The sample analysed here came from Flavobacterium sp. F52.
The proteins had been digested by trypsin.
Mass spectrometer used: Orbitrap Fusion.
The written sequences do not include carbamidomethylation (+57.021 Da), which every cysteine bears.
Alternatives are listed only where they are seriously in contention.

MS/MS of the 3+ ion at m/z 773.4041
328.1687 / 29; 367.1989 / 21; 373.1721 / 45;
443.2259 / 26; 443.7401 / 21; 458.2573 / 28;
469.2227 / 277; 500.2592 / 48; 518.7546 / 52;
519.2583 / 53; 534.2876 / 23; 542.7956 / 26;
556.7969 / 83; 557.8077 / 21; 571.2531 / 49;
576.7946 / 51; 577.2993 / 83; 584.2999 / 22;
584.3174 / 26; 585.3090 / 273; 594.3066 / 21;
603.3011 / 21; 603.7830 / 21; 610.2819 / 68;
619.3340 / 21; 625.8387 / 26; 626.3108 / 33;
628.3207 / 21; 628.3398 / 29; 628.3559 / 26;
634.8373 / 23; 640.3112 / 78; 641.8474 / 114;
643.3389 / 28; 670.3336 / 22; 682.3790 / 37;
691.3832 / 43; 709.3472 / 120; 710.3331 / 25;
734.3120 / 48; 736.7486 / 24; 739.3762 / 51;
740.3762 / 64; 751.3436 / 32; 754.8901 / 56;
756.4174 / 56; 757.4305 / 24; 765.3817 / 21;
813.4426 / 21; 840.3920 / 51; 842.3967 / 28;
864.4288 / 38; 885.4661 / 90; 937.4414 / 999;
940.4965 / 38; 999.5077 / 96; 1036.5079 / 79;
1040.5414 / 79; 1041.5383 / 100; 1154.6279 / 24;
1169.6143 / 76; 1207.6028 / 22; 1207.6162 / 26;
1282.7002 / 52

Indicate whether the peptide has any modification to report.
No, nothing to report.

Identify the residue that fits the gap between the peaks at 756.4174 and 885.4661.
A difference of 129.0487 is observed; it matches glutamate (E), residue mass 129.0426.

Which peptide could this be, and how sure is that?
  KSEIANLENLGLVPMVNEYGK (firm)

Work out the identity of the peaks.
- 367.20: y3
- 610.28: y5
- 709.35: y6
- 840.39: y7
- 937.44: y8
- 469.22: y8(2+)
- 1036.51: y9
- 518.75: y9(2+)
- 458.26: b4
- 643.34: b6
- 756.42: b7
- 885.47: b8
- 999.51: b9
- 500.26: b9(2+)
- 556.80: b10(2+)
- 1169.61: b11
- 585.31: b11(2+)
- 1282.70: b12
- 641.85: b12(2+)
- 691.38: b13(2+)
- 626.31: b6-NH3
- 576.79: b11-NH3(2+)
- 682.38: b13-H2O(2+)
- 328.17: int. VPM
- 571.25: int. PMVNE
- 734.31: int. PMVNEY
- 519.26: y9(2+)+i

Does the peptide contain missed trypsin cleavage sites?
Missed cleavages: 1; C-terminal to K1.

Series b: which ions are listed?
b4, b6, b7, b8, b9, b10, b11, b12 and b13.

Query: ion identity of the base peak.
The ion observed at m/z 937.4414 is y8. It represents the last 8 residues (PMVNEYGK), charge 1+.

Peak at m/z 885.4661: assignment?
That's b8 at m/z 885.4661, in other words the first 8 residues (KSEIANLE), charge 1+.